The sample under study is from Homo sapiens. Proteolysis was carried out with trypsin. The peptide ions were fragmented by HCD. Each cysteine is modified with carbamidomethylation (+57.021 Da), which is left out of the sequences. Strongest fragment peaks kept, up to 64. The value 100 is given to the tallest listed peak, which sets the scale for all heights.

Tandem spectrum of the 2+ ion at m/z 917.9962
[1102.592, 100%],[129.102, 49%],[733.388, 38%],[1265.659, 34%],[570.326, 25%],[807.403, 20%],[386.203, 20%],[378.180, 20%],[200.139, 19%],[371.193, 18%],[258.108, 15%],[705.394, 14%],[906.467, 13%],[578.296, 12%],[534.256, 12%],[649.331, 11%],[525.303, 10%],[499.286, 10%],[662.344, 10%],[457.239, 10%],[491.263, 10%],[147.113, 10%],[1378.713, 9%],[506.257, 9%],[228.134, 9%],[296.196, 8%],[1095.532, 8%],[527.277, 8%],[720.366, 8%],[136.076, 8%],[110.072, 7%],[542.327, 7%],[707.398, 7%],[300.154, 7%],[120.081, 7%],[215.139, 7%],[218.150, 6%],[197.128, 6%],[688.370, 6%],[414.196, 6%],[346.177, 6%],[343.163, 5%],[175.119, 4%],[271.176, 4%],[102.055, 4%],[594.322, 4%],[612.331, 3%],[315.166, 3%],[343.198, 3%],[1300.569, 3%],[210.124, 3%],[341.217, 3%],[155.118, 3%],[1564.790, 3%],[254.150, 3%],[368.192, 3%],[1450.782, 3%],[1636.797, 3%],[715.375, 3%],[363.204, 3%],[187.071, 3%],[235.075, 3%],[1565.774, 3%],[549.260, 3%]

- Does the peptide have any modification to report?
  No, nothing to report.

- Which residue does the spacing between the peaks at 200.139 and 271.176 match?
  The residue mass of alanine (A) is 71.037, which matches the gap of 71.037.

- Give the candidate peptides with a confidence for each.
  AKADALYPVVSAASICAK (confident, 99%)

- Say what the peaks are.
  - y1-H2O, 129.10
- immonium Y, 136.08
- y1, 147.11
- int. AD, 187.07
- int. PV, 197.13
- b2, 200.14
- y2, 218.15
- b3-NH3, 254.15
- int. ADA, 258.11
- b3, 271.18
- int. PVV, 296.20
- int. DAL, 300.15
- int. KAD, 315.17
- int. AASI, 343.20
- b4-H2O, 368.19
- int. ADAL, 371.19
- y3, 378.18
- b4, 386.20
- b5, 457.24
- y4, 491.26
- int. PVVSAA, 525.30
- a6, 542.33
- b6, 570.33
- y5, 578.30
- y6, 649.33
- a7, 705.39
- b7-H2O, 715.38
- y7, 720.37
- b7, 733.39
- y8, 807.40
- y9, 906.47
- y11, 1102.59
- y12, 1265.66
- y15, 1564.79

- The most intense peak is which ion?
  The annotation at m/z 1102.592 is y11, which stands for the last 11 residues (PVVSAASICAK), charge 1+.